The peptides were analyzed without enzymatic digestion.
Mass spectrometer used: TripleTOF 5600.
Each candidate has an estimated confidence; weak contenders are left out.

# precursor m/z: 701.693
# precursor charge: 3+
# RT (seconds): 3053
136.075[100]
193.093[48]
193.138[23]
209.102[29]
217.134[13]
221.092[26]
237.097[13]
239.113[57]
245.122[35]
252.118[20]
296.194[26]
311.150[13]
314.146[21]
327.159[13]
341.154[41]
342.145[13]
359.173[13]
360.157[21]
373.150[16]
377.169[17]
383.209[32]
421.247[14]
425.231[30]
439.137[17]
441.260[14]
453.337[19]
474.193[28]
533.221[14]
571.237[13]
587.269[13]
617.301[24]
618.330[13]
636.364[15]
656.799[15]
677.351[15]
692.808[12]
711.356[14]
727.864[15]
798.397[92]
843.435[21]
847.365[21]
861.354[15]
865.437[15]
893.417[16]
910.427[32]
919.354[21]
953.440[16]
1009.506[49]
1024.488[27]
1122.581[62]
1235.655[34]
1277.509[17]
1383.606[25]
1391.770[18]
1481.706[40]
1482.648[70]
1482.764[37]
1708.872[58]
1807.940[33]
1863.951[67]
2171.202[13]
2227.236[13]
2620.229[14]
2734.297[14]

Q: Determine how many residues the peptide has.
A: 19 amino acid residues.

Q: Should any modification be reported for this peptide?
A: None.

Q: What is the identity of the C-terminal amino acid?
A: It is glycine (G).

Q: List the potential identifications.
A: DPFNPFELTNHAVLLVGYG (near certain)

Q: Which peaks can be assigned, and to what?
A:
360.157: b3
474.193: b4
571.237: b5
847.365: b7
656.799: b11 2+
1383.606: b12
798.397: b14 2+
1708.872: b15
1807.940: b16
221.092: y2-H2O
342.145: b3-H2O
359.173: internal-PFN
136.075: imm Y